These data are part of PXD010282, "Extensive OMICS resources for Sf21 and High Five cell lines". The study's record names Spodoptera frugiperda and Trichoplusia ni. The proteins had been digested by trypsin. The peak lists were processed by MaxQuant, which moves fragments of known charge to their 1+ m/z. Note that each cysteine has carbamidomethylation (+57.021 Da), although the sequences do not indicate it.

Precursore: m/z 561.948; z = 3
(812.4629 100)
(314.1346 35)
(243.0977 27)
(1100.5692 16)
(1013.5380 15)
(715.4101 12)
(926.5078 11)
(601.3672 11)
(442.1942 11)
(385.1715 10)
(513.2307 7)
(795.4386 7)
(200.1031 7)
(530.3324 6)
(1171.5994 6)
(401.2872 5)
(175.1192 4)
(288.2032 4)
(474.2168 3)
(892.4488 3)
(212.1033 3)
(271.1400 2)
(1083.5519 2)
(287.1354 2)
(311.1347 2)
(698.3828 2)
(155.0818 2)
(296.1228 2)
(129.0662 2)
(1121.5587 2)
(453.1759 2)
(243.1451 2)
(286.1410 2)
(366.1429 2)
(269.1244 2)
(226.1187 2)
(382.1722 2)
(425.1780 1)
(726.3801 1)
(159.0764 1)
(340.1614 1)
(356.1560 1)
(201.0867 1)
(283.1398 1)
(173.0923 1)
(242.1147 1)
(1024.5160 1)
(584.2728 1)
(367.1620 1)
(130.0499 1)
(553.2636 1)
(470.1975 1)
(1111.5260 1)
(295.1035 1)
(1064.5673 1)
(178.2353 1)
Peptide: (+42.01)-AEAAGAASSNPNAEIIR
Match probability: 0.99
Close rivals: none close
Calculated mass: 1682.8224 Da; Intensity explained: 89%; Bonds covered: 15 of 16; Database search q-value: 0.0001; Order taken from the database: A1-E2
Identified fragments:
(812.4629 100) y7
(314.1346 35) b3
(243.0977 27) b2
(1100.5692 16) y10
(1013.5380 15) y9
(715.4101 12) y6
(926.5078 11) y8
(601.3672 11) y5
(442.1942 11) b5
(385.1715 10) b4
(513.2307 7) b6
(795.4386 7) y7-NH3
(200.1031 7) AAG internal
(530.3324 6) y4
(1171.5994 6) y11
(401.2872 5) y3
(175.1192 4) y1
(288.2032 4) y2
(474.2168 3) ?
(892.4488 3) ?
(212.1033 3) NP internal
(271.1400 2) AAGA internal
(1083.5519 2) y10-NH3
(287.1354 2) GAAS internal
(311.1347 2) ?
(698.3828 2) y6-NH3
(155.0818 2) ?
(296.1228 2) b3-H2O
(129.0662 2) AG internal
(1121.5587 2) ?
(453.1759 2) ?
(243.1451 2) ?
(286.1410 2) a3
(366.1429 2) ?
(269.1244 2) ?
(226.1187 2) ?
(382.1722 2) ?
(425.1780 1) ?
(726.3801 1) ?
(159.0764 1) AS internal
(340.1614 1) ?
(356.1560 1) ?
(201.0867 1) EA internal
(283.1398 1) PNA internal
(173.0923 1) EA-CO internal
(242.1147 1) ?
(1024.5160 1) ?
(584.2728 1) b7
(367.1620 1) b4-H2O
(130.0499 1) ?
(553.2636 1) ?
(470.1975 1) ?
(1111.5260 1) ?
(295.1035 1) ?
(1064.5673 1) ?
(178.2353 1) ?